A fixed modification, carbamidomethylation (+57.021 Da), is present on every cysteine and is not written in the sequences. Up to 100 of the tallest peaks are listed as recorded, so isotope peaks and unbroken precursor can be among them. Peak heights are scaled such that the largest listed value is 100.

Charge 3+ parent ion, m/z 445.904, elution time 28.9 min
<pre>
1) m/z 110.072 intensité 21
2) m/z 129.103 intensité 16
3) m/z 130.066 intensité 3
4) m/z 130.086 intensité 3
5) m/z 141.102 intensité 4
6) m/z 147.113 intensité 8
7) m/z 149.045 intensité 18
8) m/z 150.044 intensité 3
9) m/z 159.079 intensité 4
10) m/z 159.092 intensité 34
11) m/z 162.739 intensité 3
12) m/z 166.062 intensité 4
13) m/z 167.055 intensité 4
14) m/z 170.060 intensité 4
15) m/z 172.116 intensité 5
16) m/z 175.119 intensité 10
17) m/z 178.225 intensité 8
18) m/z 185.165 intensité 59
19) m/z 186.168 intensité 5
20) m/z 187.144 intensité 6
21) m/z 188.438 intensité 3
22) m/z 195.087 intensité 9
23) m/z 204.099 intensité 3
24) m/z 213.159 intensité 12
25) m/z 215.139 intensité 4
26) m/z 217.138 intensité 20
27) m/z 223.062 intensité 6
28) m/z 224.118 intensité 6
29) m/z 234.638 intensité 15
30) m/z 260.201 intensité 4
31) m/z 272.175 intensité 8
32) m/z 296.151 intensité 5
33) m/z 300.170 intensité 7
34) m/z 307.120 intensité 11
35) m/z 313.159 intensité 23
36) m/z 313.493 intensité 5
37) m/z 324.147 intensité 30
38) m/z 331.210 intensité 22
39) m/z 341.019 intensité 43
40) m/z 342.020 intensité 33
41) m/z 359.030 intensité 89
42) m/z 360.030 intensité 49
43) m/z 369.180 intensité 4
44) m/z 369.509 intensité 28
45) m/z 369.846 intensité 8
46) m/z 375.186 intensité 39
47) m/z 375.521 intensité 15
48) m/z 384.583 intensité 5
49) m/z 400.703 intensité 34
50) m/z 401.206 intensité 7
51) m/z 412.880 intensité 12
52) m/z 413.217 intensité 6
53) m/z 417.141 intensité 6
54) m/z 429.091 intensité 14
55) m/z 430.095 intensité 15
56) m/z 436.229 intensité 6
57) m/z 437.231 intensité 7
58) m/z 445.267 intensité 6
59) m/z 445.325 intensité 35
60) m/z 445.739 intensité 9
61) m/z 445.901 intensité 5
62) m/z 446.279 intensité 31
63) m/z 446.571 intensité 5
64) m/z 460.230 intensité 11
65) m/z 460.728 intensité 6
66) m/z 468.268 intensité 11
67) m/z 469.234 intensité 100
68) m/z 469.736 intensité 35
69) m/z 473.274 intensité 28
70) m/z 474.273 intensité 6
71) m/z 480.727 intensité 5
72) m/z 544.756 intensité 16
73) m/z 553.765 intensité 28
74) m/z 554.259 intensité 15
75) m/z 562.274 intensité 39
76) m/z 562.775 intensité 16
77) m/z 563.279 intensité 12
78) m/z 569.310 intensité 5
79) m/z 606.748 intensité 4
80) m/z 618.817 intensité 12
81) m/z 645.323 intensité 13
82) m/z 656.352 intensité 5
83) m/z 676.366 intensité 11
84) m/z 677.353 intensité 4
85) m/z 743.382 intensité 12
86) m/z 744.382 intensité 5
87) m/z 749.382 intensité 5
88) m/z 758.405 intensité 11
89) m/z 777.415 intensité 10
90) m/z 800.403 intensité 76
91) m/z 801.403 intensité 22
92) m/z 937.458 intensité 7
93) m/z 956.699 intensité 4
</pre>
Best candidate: VIWHGSSTHGVR
Confidence: 99%
PTMs: none
Calculated mass: 1334.6844 Da
Matched intensity: 54%
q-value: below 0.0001
Annotation: 175.119 y1 | 331.210 y3 | 468.268 y4 | 234.638 y4(2+) | 569.310 y5 | 656.352 y6 | 743.382 y7 | 800.403 y8 | 400.703 y8(2+) | 937.458 y9 | 469.234 y9(2+) | 313.159 y9(3+) | 562.274 y10(2+) | 618.817 y11(2+) | 412.880 y11(3+) | 213.159 b2 | 460.230 y9-H2O(2+) | 553.765 y10-NH3(2+) | 749.382 b7-H2O | 375.186 b7-H2O(2+) | 185.165 a2 | 445.901 p(3+) | 195.087 internal HG | 272.175 internal IW-CO | 296.151 internal WH-CO | 300.170 internal IW | 324.147 internal WH | 437.231 internal IWH | 110.072 H immonium | 159.092 W immonium | 186.168 a2 13C | 313.493 y9(3+) 13C | 401.206 y8(2+) 13C | 413.217 y11(3+) 13C | 460.728 y9-H2O(2+) 13C | 469.736 y9(2+) 13C | 562.775 y10(2+) 13C | 563.279 y10(2+) 13C2 | 744.382 y7 13C | 801.403 y8 13C

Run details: Digestion: trypsin. Instrument: Orbitrap Fusion Lumos; fragmentation: HCD.